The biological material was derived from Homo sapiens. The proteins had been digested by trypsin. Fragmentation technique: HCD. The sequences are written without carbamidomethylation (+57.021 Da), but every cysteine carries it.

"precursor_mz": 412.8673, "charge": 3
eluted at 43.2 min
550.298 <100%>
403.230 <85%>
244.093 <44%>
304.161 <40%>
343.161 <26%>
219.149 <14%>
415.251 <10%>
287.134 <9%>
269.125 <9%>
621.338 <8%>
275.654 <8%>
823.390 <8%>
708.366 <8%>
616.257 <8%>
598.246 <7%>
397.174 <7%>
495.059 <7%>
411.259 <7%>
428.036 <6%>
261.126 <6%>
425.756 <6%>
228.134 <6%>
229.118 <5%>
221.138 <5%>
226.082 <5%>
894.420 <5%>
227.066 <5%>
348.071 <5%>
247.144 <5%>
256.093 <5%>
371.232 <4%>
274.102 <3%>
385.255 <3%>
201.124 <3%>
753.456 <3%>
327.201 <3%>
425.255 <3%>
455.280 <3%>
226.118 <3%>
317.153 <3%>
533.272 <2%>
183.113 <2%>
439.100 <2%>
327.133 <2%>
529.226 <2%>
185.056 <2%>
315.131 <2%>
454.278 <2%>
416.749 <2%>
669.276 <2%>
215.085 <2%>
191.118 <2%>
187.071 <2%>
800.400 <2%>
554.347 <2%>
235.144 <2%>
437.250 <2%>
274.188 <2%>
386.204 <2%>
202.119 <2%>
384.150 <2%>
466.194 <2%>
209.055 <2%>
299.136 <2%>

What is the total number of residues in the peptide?
Peptide length = 11 residues.

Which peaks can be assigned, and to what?
* 304.161 = y2 +ER
* 403.230 = y3 +V
* 202.119 = y3(2+)
* 550.298 = y4 +F
* 275.654 = y4(2+)
* 621.338 = y5 +A
* 708.366 = y6 +S
* 823.390 = y7 +N[+0.9840]
* 244.093 = b2 +DQ
* 343.161 = b3 +V
* 529.226 = b5 +AN[+0.9840]
* 616.257 = b6 +S
* 287.134 = y2-NH3
* 386.204 = y3-NH3
* 533.272 = y4-NH3
* 226.082 = b2-H2O
* 227.066 = b2-NH3
* 397.174 = b4-NH3
* 598.246 = b6-H2O
* 187.071 = int. AN[+0.9840]
* 201.124 = int. VE-CO
* 219.149 = int. FV-CO
* 228.134 = int. QV
* 229.118 = int. VE
* 247.144 = int. FV
* 256.093 = int. AN[+0.9840]S-H2O
* 274.102 = int. AN[+0.9840]S

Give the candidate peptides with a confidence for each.
DQVAN[+0.9840]SAFVER, 99%

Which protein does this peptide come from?
Heat shock protein HSP 90-alpha (HSP90AA1, P07900), residues 500 to 510.

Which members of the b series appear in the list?
b2, b3, b5 and b6.